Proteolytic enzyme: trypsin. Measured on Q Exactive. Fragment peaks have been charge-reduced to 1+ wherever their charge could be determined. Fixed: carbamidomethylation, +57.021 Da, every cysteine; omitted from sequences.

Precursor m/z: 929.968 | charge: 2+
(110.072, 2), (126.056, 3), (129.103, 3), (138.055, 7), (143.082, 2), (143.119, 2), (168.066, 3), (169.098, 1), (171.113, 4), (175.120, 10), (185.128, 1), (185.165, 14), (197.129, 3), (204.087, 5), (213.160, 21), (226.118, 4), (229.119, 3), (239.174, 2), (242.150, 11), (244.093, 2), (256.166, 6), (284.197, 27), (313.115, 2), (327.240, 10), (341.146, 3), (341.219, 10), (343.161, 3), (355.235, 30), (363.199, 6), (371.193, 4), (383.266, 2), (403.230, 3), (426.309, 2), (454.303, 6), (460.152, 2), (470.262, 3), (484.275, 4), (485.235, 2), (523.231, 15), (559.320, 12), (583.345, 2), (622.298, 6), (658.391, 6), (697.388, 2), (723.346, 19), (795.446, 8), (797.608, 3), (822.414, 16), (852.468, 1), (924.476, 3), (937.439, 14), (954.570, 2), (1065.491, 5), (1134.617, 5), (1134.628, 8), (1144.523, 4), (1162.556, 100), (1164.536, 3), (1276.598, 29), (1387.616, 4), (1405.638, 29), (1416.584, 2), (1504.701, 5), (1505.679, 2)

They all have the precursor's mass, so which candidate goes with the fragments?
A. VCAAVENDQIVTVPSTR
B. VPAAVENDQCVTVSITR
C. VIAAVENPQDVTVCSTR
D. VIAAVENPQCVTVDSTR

It is C, VIAAVENPQDVTVCSTR.

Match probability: 0.99
Labelled peaks: 143.08 = internal AA | 143.12 = internal AV-CO | 171.11 = internal AV | 175.12 = y1 | 185.13 = internal IA | 185.17 = a2 | 213.16 = b2 | 226.12 = internal PQ | 229.12 = internal VE | 242.15 = internal AAV | 244.09 = internal EN | 256.17 = internal IAA | 284.20 = b3 | 327.24 = a4 | 341.15 = internal ENP | 343.16 = internal VEN | 355.24 = b4 | 363.20 = y3 | 371.19 = internal AAVE | 426.31 = a5 | 454.30 = b5 | 523.23 = y4 | 583.35 = b6 | 622.30 = y5 | 697.39 = b7 | 723.35 = y6 | 822.41 = y7 | 937.44 = y8 | 1065.49 = y9 | 1162.56 = y10 | 1276.60 = y11 | 1387.62 = y12-H2O | 1405.64 = y12 | 1504.70 = y13